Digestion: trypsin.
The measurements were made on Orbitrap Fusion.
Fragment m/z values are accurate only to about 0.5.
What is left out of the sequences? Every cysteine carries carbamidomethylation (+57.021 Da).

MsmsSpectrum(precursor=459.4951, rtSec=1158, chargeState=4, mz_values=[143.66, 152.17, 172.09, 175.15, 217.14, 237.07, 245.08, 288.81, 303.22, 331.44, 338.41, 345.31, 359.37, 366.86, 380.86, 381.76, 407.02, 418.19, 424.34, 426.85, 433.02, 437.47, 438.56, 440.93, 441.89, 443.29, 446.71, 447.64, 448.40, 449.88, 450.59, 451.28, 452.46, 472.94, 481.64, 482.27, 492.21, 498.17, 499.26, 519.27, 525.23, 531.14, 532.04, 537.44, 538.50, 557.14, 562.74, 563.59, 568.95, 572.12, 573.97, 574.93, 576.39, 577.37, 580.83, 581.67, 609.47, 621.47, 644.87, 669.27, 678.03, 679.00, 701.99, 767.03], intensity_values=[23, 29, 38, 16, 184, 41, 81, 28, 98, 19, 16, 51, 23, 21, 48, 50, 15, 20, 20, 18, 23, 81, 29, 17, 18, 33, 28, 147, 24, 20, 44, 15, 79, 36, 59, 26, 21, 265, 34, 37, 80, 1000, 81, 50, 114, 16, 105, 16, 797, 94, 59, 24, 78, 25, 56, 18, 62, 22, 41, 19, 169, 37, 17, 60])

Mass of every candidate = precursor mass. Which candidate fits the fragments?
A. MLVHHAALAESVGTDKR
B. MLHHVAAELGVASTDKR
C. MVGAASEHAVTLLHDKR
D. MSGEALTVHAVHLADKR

Option A, MLVHHAALAESVGTDKR.

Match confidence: almost certain, 99%
Fragment matches: 303.22 (y2); 519.27 (y4); 576.39 (y5); 538.50 (y10^2); 573.97 (y11^2); 609.47 (y12^2); 678.03 (y13^2); 498.17 (y14^3); 531.14 (y15^3); 568.95 (y16^3); 245.08 (b2); 537.44 (b10^2); 580.83 (b11^2); 767.03 (b15^2); 572.12 (b11-H2O^2); 217.14 (a2); 437.47 (b8^2 or y8-H2O^2); 577.37 (y5 iso1)